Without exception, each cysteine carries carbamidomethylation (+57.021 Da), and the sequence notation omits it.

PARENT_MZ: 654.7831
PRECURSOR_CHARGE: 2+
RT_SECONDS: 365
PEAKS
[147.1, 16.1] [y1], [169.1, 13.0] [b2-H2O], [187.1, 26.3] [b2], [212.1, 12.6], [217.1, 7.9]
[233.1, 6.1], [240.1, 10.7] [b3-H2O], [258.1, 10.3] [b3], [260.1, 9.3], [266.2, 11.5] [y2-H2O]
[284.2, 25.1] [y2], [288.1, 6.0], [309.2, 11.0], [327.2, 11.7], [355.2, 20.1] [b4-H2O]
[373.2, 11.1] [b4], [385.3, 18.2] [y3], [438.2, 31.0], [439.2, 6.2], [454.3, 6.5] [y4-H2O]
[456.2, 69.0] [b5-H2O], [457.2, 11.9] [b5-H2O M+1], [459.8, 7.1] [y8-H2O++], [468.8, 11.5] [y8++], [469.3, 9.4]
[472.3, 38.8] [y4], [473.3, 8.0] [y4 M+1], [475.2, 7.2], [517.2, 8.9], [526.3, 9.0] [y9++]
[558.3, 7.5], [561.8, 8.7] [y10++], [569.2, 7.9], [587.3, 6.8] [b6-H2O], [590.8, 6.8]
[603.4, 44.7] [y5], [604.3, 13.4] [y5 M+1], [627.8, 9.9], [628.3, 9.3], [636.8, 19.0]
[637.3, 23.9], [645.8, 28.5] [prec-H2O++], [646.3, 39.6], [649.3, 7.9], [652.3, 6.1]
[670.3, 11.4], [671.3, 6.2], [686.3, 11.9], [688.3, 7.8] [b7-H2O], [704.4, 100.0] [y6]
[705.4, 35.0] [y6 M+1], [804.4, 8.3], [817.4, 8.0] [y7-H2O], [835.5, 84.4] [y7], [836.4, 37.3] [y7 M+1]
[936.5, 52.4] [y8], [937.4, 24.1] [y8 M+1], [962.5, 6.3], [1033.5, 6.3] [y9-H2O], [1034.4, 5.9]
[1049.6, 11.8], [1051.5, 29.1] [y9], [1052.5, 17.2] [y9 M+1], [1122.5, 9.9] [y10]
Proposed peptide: EGADTMTMSTHK
Confidence: 0.99
Precursor mass error: +2.3 ppm
Share of listed intensity explained: 72%
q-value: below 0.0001
Protein match: Serine hydroxymethyltransferase (glyA, A9A3Y9)
Residues: 227-238

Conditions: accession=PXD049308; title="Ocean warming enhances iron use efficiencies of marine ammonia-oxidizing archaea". Species of origin: Nitrosopumilus maritimus SCM1. Experimental condition: strain: SCM1; material: whole cells; medium: trace metal clean medium with 1 mM ammonia. Digested with trypsin. Acquisition was done on Orbitrap Fusion. Fragments were measured at unit resolution, so match them within 0.5 m/z.